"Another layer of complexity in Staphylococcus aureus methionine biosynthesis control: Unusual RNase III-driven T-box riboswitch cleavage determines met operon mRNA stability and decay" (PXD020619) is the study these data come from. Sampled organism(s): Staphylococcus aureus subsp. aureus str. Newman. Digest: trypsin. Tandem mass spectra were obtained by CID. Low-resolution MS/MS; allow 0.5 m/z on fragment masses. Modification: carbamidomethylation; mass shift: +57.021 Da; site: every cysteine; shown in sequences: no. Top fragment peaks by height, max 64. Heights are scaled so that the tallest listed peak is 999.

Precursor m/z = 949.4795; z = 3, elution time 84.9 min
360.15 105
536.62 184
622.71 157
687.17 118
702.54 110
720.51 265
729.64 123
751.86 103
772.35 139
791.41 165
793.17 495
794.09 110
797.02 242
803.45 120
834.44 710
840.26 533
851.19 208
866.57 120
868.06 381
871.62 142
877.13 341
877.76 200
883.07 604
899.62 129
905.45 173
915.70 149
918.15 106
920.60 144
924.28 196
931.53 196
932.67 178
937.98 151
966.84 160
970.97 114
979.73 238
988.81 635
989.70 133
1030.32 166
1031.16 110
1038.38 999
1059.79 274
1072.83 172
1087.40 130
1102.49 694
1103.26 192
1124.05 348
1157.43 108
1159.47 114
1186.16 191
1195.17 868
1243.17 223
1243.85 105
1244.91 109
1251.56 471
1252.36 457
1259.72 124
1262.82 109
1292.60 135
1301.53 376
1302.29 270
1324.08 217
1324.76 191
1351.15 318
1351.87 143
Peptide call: SLEEGQKVEFDIVEGDRGEQAANVVK
Posterior probability: 99%
Precursor error: +2.6 ppm; Share of listed intensity explained: 42%; Protein: Cold shock protein CspA (cspC, A0A0H3K7M2); Organism: Staphylococcus aureus; Measured neutral mass: 2845.417 Da; Residues the ladder does not order: E3-Q6, F10-D11, I12-V13, E14-R17, G18-E19, Q20-A21, A22-N23
Interpreted peaks:
360.15 105 ?
536.62 184 ?
622.71 157 ?
687.17 118 y13++
702.54 110 ?
720.51 265 ?
729.64 123 ?
751.86 103 ?
772.35 139 b7+
791.41 165 ?
793.17 495 y15++
794.09 110 ?
797.02 242 y22+++ or b22+++
803.45 120 ?
834.44 710 ?
840.26 533 ?
851.19 208 ?
866.57 120 ?
868.06 381 b24+++
871.62 142 b8+
877.13 341 ?
877.76 200 ?
883.07 604 y24+++
899.62 129 ?
905.45 173 ?
915.70 149 ?
918.15 106 ?
920.60 144 y25+++
924.28 196 y17++
931.53 196 ?
932.67 178 ?
937.98 151 ?
966.84 160 b17++
970.97 114 ?
979.73 238 ?
988.81 635 y18++
989.70 133 ?
1030.32 166 ?
1031.16 110 ?
1038.38 999 y19++
1059.79 274 b19++
1072.83 172 ?
1087.40 130 ?
1102.49 694 y20++
1103.26 192 ?
1124.05 348 ?
1157.43 108 ?
1159.47 114 b21++
1186.16 191 ?
1195.17 868 ?
1243.17 223 ?
1243.85 105 ?
1244.91 109 ?
1251.56 471 b23++
1252.36 457 ?
1259.72 124 ?
1262.82 109 ?
1292.60 135 ?
1301.53 376 b24++
1302.29 270 ?
1324.08 217 y24++
1324.76 191 ?
1351.15 318 b25++
1351.87 143 ?